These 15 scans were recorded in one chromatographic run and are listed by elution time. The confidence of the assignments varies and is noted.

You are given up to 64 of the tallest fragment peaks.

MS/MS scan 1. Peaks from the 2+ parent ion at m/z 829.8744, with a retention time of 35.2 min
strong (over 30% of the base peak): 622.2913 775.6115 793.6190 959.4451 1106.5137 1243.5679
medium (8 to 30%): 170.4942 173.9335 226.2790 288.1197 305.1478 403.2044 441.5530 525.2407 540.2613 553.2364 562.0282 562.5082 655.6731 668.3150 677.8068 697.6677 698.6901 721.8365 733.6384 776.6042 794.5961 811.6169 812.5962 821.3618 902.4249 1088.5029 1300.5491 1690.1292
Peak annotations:
y4+	403.2044
y5+ +H	540.2613
y6+ +Q	668.3150
y8+ +AY	902.4249
y9+ +G	959.4451
y10+ +F	1106.5137
y11+ +H	1243.5679
y11++	622.2913
y13++ +AQ	721.8365
b3+ +TDA	288.1197
b5+ +QH	553.2364
y12-NH3++	677.8068
a5+	525.2407
precursor-NH3++	821.3618
Sequences that fit:
1. TDAQHFGAYQHNGGR, 99%
Elemental formula: C70H99N25O23; Explained intensity: 60%; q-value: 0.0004; Protein: Elongation factor Ts (tsf, Q04HW4); Residues: 148-162

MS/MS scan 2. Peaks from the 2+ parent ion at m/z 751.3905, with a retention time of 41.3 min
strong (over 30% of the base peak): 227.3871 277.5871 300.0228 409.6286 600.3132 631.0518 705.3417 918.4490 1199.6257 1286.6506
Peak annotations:
y6+	705.3417
y8+ +NV	918.4490
y11+ +PAL	1199.6257
y11++	600.3132
y12+ +S	1286.6506
Sequences that fit:
1. SKSPALNVGYNSHK, 90%
Elemental formula: C65H104N20O21; Explained intensity: 61%; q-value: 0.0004; Protein: Small ribosomal subunit protein uS12 (rpsL, Q04MH9); Residues: 19-32

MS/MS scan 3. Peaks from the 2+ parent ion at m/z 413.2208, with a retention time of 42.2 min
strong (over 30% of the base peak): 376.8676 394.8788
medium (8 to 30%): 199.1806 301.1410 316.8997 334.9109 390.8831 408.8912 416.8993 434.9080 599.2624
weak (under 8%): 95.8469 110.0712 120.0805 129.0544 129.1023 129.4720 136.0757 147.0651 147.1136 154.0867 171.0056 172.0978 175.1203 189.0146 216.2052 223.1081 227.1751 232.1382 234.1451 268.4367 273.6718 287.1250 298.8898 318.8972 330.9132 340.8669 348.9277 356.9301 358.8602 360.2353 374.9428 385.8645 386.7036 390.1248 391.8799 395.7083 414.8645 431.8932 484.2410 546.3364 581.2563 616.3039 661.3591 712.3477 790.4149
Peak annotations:
y1+ +K	147.1136
y2+ +S	234.1451
y4+ +SY	484.2410
y5+ +D	599.2624
y6+ +I	712.3477
b2+ +LI	227.1751
y1-H2O+	129.1023
y5-H2O+	581.2563
a2+	199.1806
immonium Y	136.0757
Sequences that fit:
1. LIDSYSK, 90%
Elemental formula: C37H60N8O13; Explained intensity: 14%; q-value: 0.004; Protein: Recombination protein RecR (recR, Q04J97); Residues: 10-16

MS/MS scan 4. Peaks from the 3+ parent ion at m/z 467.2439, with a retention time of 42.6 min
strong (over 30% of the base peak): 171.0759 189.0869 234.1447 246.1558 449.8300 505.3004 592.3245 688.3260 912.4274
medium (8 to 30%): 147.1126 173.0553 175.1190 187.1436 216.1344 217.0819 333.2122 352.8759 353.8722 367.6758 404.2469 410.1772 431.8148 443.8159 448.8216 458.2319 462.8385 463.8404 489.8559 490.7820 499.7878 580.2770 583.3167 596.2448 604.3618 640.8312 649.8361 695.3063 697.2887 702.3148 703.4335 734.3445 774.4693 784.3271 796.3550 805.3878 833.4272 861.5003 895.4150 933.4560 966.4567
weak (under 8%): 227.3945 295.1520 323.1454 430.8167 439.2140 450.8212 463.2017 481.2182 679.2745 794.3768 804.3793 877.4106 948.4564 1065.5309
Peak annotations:
y1+ +K	147.1126
y2+ +S	234.1447
y3+ +V	333.2122
y4+ +A	404.2469
y5+ +T	505.3004
y6+ +V	604.3618
y7+ +V	703.4335
y8+ +A	774.4693
y9+ +S	861.5003
y10++ +H	499.7878
y13++ +GGA	592.3245
y14++ +D	649.8361
b2+ +TD	217.0819
b8+	697.2887
b9+ +V	796.3550
b10+ +V	895.4150
y2-H2O+	216.1344
y10-H2O++	490.7820
y13-H2O++	583.3167
y14-H2O++	640.8312
b8-H2O+	679.2745
b10-H2O+	877.4106
b10-H2O++	439.2140
a2+	189.0869
internal-GGAH	323.1454
Sequences that fit:
1. TDGGAHSAVVTAVSK, 99%
Elemental formula: C58H98N18O22; Explained intensity: 41%; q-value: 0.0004; Protein: Alcohol dehydrogenase (SPD_0265, A0A0H2ZPZ1); Residues: 228-242

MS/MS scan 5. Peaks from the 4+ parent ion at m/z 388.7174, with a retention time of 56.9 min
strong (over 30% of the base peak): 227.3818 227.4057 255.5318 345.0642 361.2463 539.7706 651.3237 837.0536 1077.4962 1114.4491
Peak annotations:
y3+ +TLK	361.2463
b5+	651.3237
b9++	539.7706
Sequences that fit:
1. VREEHIGQEITLK, 90%
Elemental formula: C67H114N20O22; Explained intensity: 39%; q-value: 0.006; Protein: Aspartate--tRNA ligase (aspS, Q04I59); Residues: 10-22

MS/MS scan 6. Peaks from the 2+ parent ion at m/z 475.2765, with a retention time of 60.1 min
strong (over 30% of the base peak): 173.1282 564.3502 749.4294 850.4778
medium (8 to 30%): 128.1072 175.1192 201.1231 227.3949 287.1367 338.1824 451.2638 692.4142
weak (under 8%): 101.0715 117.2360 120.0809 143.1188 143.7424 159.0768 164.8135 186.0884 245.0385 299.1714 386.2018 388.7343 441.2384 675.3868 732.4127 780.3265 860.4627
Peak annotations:
y1+ +R	175.1192
y2+ +Y	338.1824
y3+ +L	451.2638
y4+ +I	564.3502
y5+ +Q	692.4142
y6+ +G	749.4294
y7+ +T	850.4778
b2+ +VT	201.1231
b4+ +GQ	386.2018
y5-NH3+	675.3868
a2+	173.1282
internal-TG	159.0768
internal-GQ	186.0884
internal-TGQ	287.1367
internal-GQI	299.1714
immonium Q	101.0715
Sequences that fit:
1. VTGQILYR, 99%
Elemental formula: C43H72N12O12; Explained intensity: 79%; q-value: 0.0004; Protein: Phosphate import ATP-binding protein PstB 2 (pstB2, Q97Q34); Residues: 78-85

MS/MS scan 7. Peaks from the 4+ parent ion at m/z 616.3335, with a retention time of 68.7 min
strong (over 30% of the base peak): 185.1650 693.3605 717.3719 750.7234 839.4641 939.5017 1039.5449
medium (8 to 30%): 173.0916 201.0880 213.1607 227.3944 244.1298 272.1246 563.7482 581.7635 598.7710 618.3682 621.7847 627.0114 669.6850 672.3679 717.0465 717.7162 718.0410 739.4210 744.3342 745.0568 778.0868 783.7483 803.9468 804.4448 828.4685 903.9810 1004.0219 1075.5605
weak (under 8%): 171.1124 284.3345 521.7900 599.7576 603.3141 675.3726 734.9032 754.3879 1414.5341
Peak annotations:
y8+	828.4685
y12++	675.3726
y13++ +K	739.4210
y14++ +E	803.9468
y15++ +A	839.4641
y16++ +E	903.9810
y17++ +A	939.5017
y18++ +E	1004.0219
y18+++	669.6850
y19++ +A	1039.5449
y19+++	693.3605
y20+++ +A	717.0465
y21+++ +T	750.7234
y22+++ +V	783.7483
b2+ +IV	213.1607
a2+	185.1650
internal-GI	171.1124
internal-TA	173.0916
internal-AE	201.0880
internal-KD	244.1298
internal-AAE	272.1246
y14++ 13C	804.4448
Sequences that fit:
1. IVTAAEAEAEKDRLHGVGIAQQR, 99%
Elemental formula: C104H176N34O35; Explained intensity: 70%; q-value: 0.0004; Protein: Hypersensitive-induced reaction protein 4 (SPD_1984, A0A0H2ZQC2); Residues: 202-224

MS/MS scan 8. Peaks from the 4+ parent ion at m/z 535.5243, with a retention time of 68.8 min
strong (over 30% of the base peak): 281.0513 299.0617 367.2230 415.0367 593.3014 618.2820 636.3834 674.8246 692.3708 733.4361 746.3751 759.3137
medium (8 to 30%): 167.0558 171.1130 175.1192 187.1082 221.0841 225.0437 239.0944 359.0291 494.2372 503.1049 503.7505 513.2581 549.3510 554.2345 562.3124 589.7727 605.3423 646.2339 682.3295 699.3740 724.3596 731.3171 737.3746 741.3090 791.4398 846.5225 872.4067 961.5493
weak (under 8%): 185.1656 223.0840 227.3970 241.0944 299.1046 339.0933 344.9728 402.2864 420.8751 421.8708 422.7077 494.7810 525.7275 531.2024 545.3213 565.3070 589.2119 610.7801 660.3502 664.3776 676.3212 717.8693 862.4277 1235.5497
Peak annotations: nothing assigned
Sequences that fit: no peptide assigned

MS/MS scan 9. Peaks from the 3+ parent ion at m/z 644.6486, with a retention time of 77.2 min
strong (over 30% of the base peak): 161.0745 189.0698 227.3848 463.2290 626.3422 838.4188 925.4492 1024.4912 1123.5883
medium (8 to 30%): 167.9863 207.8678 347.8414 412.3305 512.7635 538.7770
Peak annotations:
y6+	626.3422
y8+ +PD	838.4188
y9+ +S	925.4492
y9++	463.2290
y10++ +V	512.7635
y11+ +V	1123.5883
b2+ +GM	189.0698
a2+	161.0745
Sequences that fit:
1. GMVGSDYVVVSPDHGGVTR, 90%
Elemental formula: C82H130N24O28S; Explained intensity: 61%; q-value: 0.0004; Protein: Ribose-phosphate pyrophosphokinase 1 (prs1, P65239); Residues: 161-179

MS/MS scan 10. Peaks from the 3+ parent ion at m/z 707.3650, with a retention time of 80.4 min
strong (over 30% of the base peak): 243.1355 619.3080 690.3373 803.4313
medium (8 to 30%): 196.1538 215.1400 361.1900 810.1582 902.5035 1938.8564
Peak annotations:
y6+	619.3080
y8+ +LA	803.4313
y9+ +V	902.5035
b2+ +IE	243.1355
a2+	215.1400
internal-VGGF	361.1900
Sequences that fit:
1. IEEKEQTVGGFVLAGSAQEK, 90%
Elemental formula: C92H150N24O33; Explained intensity: 58%; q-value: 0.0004; Protein: Co-chaperonin GroES (groES, Q04IQ2); Residues: 13-32

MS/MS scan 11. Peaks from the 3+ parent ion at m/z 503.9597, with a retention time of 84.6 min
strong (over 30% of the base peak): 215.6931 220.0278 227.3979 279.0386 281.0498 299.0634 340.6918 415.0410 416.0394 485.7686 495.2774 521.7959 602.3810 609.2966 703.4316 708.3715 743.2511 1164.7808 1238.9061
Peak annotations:
y6+	602.3810
y7+ +T	703.4316
b6+	609.2966
b7+ +V	708.3715
Sequences that fit:
1. TGLHEAVVTGTALIK, 90%
Elemental formula: C67H116N18O21; Explained intensity: 22%; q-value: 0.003; Protein: Acetyl-coenzyme A carboxylase carboxyl transferase subunit beta (accD, P0CC08); Residues: 108-122

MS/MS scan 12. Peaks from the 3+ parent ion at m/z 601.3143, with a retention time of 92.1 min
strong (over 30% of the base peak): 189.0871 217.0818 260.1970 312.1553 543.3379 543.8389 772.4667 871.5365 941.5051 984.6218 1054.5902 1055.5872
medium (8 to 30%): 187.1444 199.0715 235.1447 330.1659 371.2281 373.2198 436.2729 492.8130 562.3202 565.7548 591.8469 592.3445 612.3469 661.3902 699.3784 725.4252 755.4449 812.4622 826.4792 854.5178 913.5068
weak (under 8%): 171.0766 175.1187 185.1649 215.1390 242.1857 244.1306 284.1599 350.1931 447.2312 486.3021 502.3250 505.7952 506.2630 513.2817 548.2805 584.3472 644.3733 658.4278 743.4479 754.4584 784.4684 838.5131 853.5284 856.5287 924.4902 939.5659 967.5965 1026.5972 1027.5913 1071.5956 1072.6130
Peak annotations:
y5+	562.3202
y6+ +V	661.3902
b5+	506.2630
y6-NH3+	644.3733
y8-H2O++	447.2312
a2+	235.1447
Sequences that fit:
1. VYSGVLQSGSYVLNTSK, 60%
2. something else, 40%

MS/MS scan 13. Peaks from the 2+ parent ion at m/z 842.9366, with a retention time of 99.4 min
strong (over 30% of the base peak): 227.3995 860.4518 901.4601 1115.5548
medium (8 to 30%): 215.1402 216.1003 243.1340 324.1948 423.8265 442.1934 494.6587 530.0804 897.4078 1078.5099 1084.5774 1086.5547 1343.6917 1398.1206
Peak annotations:
y8+	901.4601
y10+ +DV	1115.5548
y12+ +DI	1343.6917
b2+ +EL	243.1340
b3-H2O+	324.1948
a2+	215.1402
internal-PSQE	442.1934
Sequences that fit:
1. ELVDIDVPSQELAEK, 90%
Elemental formula: C73H121N17O28; Explained intensity: 51%; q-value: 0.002; Protein: Phenylalanine--tRNA ligase beta subunit (pheT, Q97S34); Residues: 10-24

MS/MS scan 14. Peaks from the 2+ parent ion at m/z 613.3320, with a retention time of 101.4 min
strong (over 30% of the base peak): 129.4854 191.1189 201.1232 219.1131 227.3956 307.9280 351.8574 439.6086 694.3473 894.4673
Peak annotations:
y6+	694.3473
y8+ +SL	894.4673
b2+ +FA	219.1131
a2+	191.1189
internal-IS	201.1232
Sequences that fit:
1. FAISLAQSFNK, 90%
Elemental formula: C57H88N14O16; Explained intensity: 57%; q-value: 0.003; Protein: Arginine--tRNA ligase (argS, Q04I94); Residues: 510-520

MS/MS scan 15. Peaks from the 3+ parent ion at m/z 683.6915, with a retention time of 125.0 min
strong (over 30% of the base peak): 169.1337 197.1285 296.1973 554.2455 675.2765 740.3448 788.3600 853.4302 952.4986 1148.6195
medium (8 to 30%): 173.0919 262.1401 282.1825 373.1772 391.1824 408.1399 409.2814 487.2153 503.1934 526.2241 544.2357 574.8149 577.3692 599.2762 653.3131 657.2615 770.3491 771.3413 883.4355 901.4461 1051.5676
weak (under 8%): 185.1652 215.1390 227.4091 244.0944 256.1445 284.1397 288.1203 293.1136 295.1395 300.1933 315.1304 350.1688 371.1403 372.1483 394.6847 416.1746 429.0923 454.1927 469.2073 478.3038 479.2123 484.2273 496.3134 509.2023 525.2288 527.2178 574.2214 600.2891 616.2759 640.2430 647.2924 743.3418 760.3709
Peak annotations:
y2+ +DK	262.1401
y3+ +E	391.1824
y4+ +Y	554.2455
y5+ +V	653.3131
y6+ +S	740.3448
y7+ +I	853.4302
y8+ +V	952.4986
y9+ +V	1051.5676
y10+ +P	1148.6195
y10++	574.8149
b2+ +TA	173.0919
b3+ +D	288.1203
b4+ +Q	416.1746
b5+ +A	487.2153
b6+ +G	544.2357
b7+ +M	675.2765
b8+ +I	788.3600
b9+ +I	901.4461
b5-H2O+	469.2073
b6-H2O+	526.2241
b7-H2O+	657.2615
b8-H2O+	770.3491
b8-NH3+	771.3413
b9-H2O+	883.4355
a8+	760.3709
internal-PV-CO	169.1337
internal-PV	197.1285
internal-DQ	244.0944
internal-VIS-H2O	282.1825
internal-YE	293.1136
internal-PVV	296.1973
internal-VIS	300.1933
internal-ADQ	315.1304
internal-SVY	350.1688
internal-DQAG	372.1483
internal-YED	408.1399
internal-IPVV	409.2814
internal-SVYE	479.2123
internal-PVVIS	496.3134
Sequences that fit:
1. TADQAGMIIPVVISVYEDK, 99%
Elemental formula: C91H149N21O30S; Explained intensity: 86%; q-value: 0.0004; Protein: Large ribosomal subunit protein uL11 (rplK, Q04LP7); Residues: 46-64

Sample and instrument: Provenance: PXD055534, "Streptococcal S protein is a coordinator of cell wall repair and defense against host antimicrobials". The biological material was derived from Streptococcus pneumoniae D39. Cleaved with trypsin. Spectra were acquired on Orbitrap Exploris 480.